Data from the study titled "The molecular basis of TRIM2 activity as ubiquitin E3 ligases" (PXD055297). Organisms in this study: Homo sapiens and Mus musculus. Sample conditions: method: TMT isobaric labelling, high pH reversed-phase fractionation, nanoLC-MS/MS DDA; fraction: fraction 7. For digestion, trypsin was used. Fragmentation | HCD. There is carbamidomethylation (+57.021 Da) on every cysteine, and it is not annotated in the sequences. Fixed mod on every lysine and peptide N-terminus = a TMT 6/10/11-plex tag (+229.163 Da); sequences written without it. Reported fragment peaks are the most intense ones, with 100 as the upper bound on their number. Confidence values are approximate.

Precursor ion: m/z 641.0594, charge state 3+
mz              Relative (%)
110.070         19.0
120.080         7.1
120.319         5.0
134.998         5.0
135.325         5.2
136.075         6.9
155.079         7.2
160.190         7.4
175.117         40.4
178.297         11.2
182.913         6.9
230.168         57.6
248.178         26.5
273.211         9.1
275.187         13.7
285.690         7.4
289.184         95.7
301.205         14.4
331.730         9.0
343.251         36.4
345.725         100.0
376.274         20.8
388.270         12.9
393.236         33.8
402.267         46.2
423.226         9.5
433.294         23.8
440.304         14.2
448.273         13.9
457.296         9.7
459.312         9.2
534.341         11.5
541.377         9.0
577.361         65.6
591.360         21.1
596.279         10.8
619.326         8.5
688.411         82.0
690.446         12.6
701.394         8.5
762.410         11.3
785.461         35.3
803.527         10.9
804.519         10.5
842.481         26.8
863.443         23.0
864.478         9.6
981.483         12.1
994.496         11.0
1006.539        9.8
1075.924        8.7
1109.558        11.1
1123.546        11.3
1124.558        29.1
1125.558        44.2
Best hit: LPHLLLYGPPGTGK (almost certain, 99%)
PTMs: only the fixed ones
Molecular formula: C86[13C]8H151N19[15N]2O21
Monoisotopic mass: 1920.1602 Da
Precursor error: -2.0 ppm
Matched intensity: 62%
Bond coverage: 12 of 13
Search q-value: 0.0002
Precursor neutral mass: 1920.156 Da
Order not fixed by the main ion series: L6-Y7
Annotation: b(4)²⁺ 345.725, b(3)²⁺ 289.184, y(5) 688.411, b(3) 577.361, whole tag 230.168, b(5)²⁺ 402.267, b(1) 343.251, y(6) 785.461, y(6)²⁺ 393.236, y(7) 842.481, y(2) 433.294, y(4) 591.360, y(1) 376.274, immonium H 110.070, b(2) 440.304, b(4) 690.446, y(3) 534.341, b(5) 803.527, int GP 155.079, immonium Y 136.075